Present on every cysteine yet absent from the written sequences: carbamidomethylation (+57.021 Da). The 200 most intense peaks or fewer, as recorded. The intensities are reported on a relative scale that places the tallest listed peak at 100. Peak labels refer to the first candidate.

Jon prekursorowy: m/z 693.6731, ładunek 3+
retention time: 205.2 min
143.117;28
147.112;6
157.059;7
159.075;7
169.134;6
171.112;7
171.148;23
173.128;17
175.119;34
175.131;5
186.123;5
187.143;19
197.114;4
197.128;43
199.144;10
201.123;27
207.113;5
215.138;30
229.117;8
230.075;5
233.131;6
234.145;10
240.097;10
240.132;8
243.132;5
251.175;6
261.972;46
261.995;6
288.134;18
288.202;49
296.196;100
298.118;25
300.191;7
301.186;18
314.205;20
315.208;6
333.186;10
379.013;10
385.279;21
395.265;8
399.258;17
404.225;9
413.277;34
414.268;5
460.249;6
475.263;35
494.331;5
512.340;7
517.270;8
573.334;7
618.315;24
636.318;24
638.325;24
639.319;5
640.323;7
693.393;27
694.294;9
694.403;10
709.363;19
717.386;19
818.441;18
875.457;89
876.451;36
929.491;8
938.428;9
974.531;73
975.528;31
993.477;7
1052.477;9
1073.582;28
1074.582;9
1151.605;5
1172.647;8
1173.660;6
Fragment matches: 175.119: y1, 333.186: y3, 404.225: y4, 475.263: y5, 638.325: y6, 709.363: y7, 938.428: y9, 1052.477: y10, 171.112: b2, 240.132: b3-H2O, 143.117: a2
Matches:
1) GLSATDIQQINNDAYAASAR (confidence 90%)
Mass error: -2.6 ppm
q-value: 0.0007
Source protein: Stereocilin LRR domain-containing protein (TRIADDRAFT_63672, B3RPN8)
Protein positions: 985-1004
Residues the ladder does not order: G1-L2, S3-I10, N12-D13, S18-A19
Further peaks fit a co-eluting peptide: ITVVVGTVTNDIR (2+, m/z 693.90): 215.138: b2, 288.202: y2, 314.205: b3, 413.277: b4, 512.340: b5, 517.270: y4, 717.386: y6, 818.441: y7, 875.457: y8, 974.531: y9

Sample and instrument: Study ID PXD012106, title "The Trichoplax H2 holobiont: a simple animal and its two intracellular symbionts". Sampled organism(s): Trichoplax sp. H2. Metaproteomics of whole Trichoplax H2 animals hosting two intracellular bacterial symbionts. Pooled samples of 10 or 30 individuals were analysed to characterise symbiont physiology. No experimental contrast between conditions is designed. The sample was digested using trypsin. The spectra come from Q Exactive, and fragmentation was by HCD.